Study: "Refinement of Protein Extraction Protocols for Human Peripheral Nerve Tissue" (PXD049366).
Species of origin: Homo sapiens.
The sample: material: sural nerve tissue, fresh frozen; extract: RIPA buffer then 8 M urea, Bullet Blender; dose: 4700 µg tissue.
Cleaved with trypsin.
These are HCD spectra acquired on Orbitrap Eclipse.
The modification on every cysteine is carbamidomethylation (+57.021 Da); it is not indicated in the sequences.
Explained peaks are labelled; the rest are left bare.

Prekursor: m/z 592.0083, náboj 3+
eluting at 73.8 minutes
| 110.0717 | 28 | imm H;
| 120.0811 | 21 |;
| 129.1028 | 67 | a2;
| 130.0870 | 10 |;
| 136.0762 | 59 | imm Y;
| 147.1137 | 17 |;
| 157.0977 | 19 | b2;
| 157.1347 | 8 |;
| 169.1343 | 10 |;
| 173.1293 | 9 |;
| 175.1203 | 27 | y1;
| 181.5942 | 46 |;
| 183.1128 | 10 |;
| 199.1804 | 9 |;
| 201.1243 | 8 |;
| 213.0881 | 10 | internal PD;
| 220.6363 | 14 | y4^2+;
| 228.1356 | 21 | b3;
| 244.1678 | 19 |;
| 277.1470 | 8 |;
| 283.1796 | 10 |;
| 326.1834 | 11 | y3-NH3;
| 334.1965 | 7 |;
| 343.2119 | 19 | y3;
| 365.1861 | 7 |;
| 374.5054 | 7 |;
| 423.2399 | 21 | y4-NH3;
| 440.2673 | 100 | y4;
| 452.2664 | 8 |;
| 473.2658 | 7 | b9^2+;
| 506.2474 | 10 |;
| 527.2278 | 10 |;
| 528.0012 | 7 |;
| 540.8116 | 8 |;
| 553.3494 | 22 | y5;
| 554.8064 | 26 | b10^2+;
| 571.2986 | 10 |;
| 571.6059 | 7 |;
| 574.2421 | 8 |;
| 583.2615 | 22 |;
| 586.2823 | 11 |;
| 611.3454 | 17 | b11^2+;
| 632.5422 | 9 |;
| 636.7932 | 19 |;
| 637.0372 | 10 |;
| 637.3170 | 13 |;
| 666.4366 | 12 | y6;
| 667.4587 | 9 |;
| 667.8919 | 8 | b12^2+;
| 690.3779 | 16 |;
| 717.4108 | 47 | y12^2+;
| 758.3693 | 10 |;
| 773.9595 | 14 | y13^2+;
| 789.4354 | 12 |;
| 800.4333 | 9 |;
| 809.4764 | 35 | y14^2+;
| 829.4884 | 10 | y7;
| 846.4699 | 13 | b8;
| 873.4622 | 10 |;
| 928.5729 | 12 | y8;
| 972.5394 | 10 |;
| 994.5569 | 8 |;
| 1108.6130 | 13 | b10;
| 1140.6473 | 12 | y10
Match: GVALHRPDVYLLPPAR
P(correct): 99%
Also possible: none
Elemental formula: C82H132N24O20; Monoisotopic mass: 1773.0050 Da; Mass error: -1.1 ppm; Bonds covered: 11 of 15; Measured neutral mass: 1773.003 Da; Residues the ladder does not order: G1-V2, H5-R6, P7-D8, P14-A15